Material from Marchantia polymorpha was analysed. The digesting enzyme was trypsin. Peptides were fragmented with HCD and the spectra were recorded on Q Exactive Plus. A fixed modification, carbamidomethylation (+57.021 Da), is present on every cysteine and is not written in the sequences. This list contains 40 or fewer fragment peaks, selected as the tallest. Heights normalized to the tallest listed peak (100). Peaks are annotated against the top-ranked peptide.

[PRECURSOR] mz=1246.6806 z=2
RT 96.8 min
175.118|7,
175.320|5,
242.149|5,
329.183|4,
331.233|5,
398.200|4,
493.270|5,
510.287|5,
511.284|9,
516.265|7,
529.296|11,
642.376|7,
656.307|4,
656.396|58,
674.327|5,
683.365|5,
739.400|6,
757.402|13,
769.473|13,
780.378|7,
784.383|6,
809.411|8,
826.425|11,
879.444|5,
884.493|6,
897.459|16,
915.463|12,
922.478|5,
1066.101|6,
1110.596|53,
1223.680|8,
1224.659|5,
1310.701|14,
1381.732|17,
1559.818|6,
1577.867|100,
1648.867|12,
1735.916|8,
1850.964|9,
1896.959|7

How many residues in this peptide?
Peptide length = 25 residues.

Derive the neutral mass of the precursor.
Evaluating 2 × (m/z − 1.00728) gives 2491.347 Da.

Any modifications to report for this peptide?
No, none to report.

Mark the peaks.
331.233 y3 +ALK
656.396 y6 +PLD
769.473 y7 +I
884.493 y8 +D
1110.596 y10 +PE
1223.680 y11 +L
1310.701 y12 +S
1381.732 y13 +A
1577.867 y15 +PV
1735.916 y17 +SA
1850.964 y18 +D
242.149 b3 +AVA
329.183 b4 +S
529.296 b6 +SL
642.376 b7 +L
757.402 b8 +D
915.463 b10 +SA
398.200 b5-H2O
511.284 b6-H2O
739.400 b8-H2O
826.425 b9-H2O
897.459 b10-H2O
510.287 internal PLDAL

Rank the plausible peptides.
- AVASSLLDSAPVASLPEDIPLDALK | very strong

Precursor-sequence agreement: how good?
The theoretical value, m/z 1246.6783, yields a relative error of +1.8 ppm.

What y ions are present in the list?
y3, y6, y7, y8, y10, y11, y12, y13, y15, y17 and y18.

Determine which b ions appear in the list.
b3, b4, b6, b7, b8 and b10.